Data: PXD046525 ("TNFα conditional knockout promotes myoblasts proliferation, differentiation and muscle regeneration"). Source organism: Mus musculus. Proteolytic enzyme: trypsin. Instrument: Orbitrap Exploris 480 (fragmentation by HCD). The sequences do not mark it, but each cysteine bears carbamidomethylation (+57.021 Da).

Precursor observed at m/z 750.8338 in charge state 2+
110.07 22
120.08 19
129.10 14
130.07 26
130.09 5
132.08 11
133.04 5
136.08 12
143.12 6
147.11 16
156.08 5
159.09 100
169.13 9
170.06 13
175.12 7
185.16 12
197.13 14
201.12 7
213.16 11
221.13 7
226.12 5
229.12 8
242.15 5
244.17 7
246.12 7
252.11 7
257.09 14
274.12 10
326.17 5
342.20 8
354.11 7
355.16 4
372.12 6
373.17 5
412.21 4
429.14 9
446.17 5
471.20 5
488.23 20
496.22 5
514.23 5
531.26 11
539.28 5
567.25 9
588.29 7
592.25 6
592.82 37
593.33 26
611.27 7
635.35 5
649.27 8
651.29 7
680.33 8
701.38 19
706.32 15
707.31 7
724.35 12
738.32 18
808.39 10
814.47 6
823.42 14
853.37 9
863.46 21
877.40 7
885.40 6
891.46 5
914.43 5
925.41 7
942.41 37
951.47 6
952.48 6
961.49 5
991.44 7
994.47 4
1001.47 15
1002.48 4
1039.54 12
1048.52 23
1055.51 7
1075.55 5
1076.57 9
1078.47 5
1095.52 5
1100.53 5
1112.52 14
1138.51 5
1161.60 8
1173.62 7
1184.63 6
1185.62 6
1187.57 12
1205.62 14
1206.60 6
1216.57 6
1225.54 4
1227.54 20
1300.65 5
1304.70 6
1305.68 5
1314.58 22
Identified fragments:
488.23,y4+
651.29,y5+ +Y
738.32,y6+ +S
885.40,y7+ +F
942.41,y8+ +G
1055.51,y9+ +L
1112.52,y10+ +G
1227.54,y11+ +D
1314.58,y12+ +S
274.12,b2+ +WS
446.17,b4+ +DG
706.32,b12++
471.20,y4-NH3+
649.27,y12-NH3++
246.12,a2+
373.17,SDGL internal
110.07,immonium H
120.08,immonium F
136.08,immonium Y
159.09,immonium W
Ranking:
#1 WSDGLGFSYHNFA | 99%
Modified residues: none
Chemical formula: C71H89N17O20
Calculated mass: 1499.6470 Da
Precursor error: +4.0 ppm
Protein: C-type mannose receptor 2 (Mrc2, Q64449)
Position in protein: 760-772
Species: Mus musculus
Precursor neutral mass: 1499.653 Da
Specificity: one end was not made by the enzyme